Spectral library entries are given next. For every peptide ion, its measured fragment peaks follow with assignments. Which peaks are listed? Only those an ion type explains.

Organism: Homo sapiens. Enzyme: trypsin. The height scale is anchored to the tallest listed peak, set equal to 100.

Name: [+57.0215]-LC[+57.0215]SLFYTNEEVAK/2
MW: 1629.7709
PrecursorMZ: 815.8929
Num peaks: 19
303.145 47 a(2)
331.143 64 b(2)
361.154 8 int C[+57.0215]SL
400.164 19 b(3)-H2O
418.174 34 b(3)
468.224 19 y(8)-H2O^2+
513.248 49 b(4)-H2O
531.258 32 b(4)
575.306 8 y(5)
678.327 44 b(5)
689.343 34 y(6)
730.842 11 y(12)^2+
790.392 72 y(7)
953.458 73 y(8)
954.459 78 y(8) 13C
1083.509 12 y(9)-NH3
1100.523 100 y(9)
1213.608 37 y(10)
1300.643 68 y(11)
Confidence in the match: 90%

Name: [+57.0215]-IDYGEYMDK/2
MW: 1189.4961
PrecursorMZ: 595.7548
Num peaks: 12
258.144 9 a(2)
262.138 15 y(2)
286.137 21 b(2)
334.143 11 y(5)-H2O^2+
350.135 9 int YGE
393.179 12 y(3)
453.181 5 y(7)^2+
556.243 33 y(4)
685.279 7 y(5)
742.308 65 y(6)
905.369 100 y(7)
1020.398 89 y(8)
Confidence in the match: 85%